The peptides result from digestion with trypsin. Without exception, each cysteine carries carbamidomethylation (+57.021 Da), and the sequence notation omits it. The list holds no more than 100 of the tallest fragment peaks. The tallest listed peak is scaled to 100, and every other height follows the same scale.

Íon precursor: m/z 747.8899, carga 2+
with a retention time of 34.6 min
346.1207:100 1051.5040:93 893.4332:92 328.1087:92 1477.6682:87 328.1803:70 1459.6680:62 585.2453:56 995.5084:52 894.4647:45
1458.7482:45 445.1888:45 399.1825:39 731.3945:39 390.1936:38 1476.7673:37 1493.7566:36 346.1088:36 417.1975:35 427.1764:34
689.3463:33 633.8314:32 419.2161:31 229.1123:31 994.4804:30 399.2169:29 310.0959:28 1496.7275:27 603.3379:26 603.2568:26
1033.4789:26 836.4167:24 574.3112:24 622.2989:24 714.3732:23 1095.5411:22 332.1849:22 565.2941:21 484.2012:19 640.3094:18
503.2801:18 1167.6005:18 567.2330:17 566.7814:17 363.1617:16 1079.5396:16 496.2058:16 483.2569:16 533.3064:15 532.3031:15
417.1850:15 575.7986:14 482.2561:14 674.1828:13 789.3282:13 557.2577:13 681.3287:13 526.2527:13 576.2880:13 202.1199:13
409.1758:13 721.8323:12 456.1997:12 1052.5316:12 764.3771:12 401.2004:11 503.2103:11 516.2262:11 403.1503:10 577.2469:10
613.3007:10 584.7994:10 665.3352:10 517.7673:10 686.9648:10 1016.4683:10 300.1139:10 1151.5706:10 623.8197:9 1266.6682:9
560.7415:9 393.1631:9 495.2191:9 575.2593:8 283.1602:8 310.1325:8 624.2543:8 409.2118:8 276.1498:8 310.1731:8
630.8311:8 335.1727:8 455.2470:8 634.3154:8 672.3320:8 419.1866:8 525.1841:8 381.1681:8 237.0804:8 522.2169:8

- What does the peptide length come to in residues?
  The peptide is 15 residues long.

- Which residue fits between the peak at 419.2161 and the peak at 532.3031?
  The residue mass of leucine or isoleucine (L/I) is 113.0841, which matches the gap of 113.0870.

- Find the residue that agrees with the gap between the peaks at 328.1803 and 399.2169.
  The interval measures 71.0366 and matches alanine (A), residue mass 71.0371.

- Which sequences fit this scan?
  1) EVVATTYQAISGAGK (99%)

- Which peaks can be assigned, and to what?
  332.18 (y4), 419.22 (y5), 532.30 (y6), 603.34 (y7), 731.39 (y8), 894.46 (y9), 995.51 (y10), 1167.60 (y12), 1266.67 (y13), 633.83 (y13++), 229.11 (b2), 328.18 (b3), 399.22 (b4), 764.38 (b7), 714.37 (y8-NH3), 1079.54 (y11-NH3), 310.17 (b3-H2O), 482.26 (b5-H2O)